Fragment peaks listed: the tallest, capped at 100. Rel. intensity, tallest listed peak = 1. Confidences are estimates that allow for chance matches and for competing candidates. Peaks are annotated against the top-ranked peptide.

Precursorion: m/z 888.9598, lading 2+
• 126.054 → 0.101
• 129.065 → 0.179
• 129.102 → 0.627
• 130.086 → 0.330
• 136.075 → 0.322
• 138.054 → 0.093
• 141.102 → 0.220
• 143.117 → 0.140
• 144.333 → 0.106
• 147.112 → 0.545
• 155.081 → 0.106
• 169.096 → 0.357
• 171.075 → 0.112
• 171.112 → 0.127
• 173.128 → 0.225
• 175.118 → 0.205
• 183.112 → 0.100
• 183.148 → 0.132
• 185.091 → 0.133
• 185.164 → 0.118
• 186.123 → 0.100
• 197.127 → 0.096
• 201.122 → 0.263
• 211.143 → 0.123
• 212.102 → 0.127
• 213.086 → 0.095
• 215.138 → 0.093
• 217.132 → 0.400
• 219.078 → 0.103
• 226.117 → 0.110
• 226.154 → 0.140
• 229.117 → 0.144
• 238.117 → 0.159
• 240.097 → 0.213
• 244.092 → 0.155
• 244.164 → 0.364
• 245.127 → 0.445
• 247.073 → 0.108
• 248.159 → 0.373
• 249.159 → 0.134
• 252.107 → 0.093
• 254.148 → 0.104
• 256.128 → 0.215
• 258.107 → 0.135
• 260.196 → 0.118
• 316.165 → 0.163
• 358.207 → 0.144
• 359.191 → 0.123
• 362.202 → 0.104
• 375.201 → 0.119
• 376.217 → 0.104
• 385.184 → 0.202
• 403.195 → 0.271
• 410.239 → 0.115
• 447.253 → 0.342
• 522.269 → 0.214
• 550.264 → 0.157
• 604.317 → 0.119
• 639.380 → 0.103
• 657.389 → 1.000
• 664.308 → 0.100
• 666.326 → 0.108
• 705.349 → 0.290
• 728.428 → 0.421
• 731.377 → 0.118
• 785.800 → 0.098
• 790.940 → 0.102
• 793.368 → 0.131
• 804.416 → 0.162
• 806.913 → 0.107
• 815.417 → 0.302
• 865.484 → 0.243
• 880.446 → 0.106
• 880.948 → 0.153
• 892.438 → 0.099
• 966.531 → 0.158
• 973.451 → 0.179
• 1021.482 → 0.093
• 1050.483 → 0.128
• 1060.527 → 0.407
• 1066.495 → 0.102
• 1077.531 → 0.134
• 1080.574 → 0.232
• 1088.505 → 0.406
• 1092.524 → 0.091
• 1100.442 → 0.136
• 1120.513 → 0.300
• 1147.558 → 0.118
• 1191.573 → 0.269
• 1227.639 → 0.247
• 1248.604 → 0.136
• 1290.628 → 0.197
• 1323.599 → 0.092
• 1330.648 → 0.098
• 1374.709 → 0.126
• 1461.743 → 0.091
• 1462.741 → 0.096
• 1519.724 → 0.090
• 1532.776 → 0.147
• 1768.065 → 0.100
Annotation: 147.112 y1+ | 248.159 y2+ | 376.217 y3+ | 447.253 y4+ | 657.389 y6+ | 728.428 y7+ | 865.484 y8+ | 966.531 y9+ | 1080.574 y10+ | 1227.639 y11+ | 1374.709 y12+ | 1461.743 y13+ | 731.377 y13++ | 1532.776 y14+ | 815.417 y15++ | 245.127 b2+ | 316.165 b3+ | 403.195 b4+ | 550.264 b5+ | 1120.513 b10+ | 1330.648 b12+ | 129.102 y1-H2O+ | 130.086 y1-NH3+ | 358.207 y3-H2O+ | 359.191 y3-NH3+ | 639.380 y6-H2O+ | 806.913 y15-NH3++ | 385.184 b4-H2O+ | 793.368 b7-H2O+ | 217.132 a2+ | 375.201 a4+ | 522.269 a5+ | 1092.524 a10+ | 880.446 parent-NH3++ | 141.102 int PA-CO | 169.096 int PA | 183.148 int PI-CO | 211.143 int PI | 238.117 int PAS-H2O | 256.128 int PAS | 410.239 int PIAQ | 664.308 int PASFFN | 880.948 parent-NH3++ iso1 | 1462.741 y13+ iso1
Matches:
1. FPASFFNTHAPIAQTK (prob. 0.99)
Mods: none
Bond coverage: 14 of 15
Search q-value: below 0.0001
Protein: Zgc:136872 (LOC115565930, A0A671WMB8)
Residues: 482-497
Taxon: Sparus aurata
Measured neutral mass: 1775.905 Da

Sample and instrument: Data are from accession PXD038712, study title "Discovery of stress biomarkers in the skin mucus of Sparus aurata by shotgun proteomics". Source species: Sparus aurata. Sample details: material: skin mucus; treatment: hypoxia. Enzyme used for proteolysis: trypsin. MS/MS acquired on Q Exactive.